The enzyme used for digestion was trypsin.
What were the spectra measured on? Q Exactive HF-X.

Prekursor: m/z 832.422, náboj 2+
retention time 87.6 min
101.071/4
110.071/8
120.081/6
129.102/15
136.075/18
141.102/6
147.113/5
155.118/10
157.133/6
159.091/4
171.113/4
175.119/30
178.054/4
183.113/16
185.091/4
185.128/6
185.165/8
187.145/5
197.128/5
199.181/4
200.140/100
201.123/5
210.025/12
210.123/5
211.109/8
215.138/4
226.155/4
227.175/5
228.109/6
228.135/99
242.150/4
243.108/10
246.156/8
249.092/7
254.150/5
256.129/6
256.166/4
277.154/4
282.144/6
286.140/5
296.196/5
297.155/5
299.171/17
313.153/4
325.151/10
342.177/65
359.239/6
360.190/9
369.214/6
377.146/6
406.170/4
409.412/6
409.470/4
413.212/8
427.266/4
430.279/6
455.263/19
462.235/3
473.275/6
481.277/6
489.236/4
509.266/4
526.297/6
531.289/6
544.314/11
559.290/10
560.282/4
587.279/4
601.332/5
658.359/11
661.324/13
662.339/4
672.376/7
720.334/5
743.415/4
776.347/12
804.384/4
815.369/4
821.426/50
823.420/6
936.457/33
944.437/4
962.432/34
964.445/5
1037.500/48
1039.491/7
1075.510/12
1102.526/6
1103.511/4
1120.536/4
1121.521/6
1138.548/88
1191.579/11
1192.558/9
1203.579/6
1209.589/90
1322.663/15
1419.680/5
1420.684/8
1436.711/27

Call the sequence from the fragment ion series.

Precursor record: m/z 832.422 | charge 2+ | neutral mass 1662.829 Da.

y ions read from the C-terminal end; the starting point is water plus a proton (19.018):
y1 175.119: +156.101 = R
y2 246.156: +71.037 = A
y3 359.239: +113.083 = L/I
y4 430.279: +71.040 = A
y5 544.314: +114.035 = N
y6 658.359: +114.045 = N
y7 821.426: +163.067 = Y
y8 936.457: +115.031 = D
y9 1037.500: +101.043 = T
y10 1138.548: +101.048 = T
y11 1209.589: +71.041 = A
y12 1322.663: +113.074 = L/I
y13 1436.711: +114.048 = N
Step from the last y ion to MH+: 227.13 = maybe A + R, or L/I + N, or Q + V; order not shown

We read the b series from the N-terminus, starting from a proton (1.007):
b2 228.135: +227.128 = maybe A + R, or L/I + N, or Q + V; order not shown
b3 342.177: +114.042 = N
b4 455.263: +113.086 = L/I
b5 526.297: +71.034 = A
b? 1120.536: +594.239 = residues left unassigned

Combined: [227.128]NLATTDYNNALAR. These steps give only the mass of each gap. L = Leu or Ile.

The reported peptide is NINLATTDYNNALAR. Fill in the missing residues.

The gap of 227.128 is NI, calculated 227.127.
Total: 1662.833 Da calculated, 1662.829 Da from the precursor.

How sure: very high, 99%
Ion assignments:
- immonium Y, 136.075
- internal-LA-28, 157.133
- y1, 175.119
- internal-LA, 185.128
- a2, 200.140
- b2-18, 210.123
- b2-17, 211.109
- b2, 228.135
- y2, 246.156
- internal-ALA, 256.166
- internal-NLA, 299.171
- b3-17, 325.151
- b3, 342.177
- y3, 359.239
- internal-NNAL, 413.212
- a4, 427.266
- y4, 430.279
- b4, 455.263
- b5-17, 509.266
- b5, 526.297
- y5, 544.314
- y6, 658.359
- y7, 821.426
- parent-18(2+), 823.420
- y8, 936.457
- y9, 1037.500
- b10-18, 1102.526
- b10-17, 1103.511
- b10, 1120.536
- y10-17, 1121.521
- y10, 1138.548
- y11-18, 1191.579
- y11-17, 1192.558
- y11, 1209.589
- y12, 1322.663
- y13-17, 1419.680
- y13-17 M+1, 1420.684
- y13, 1436.711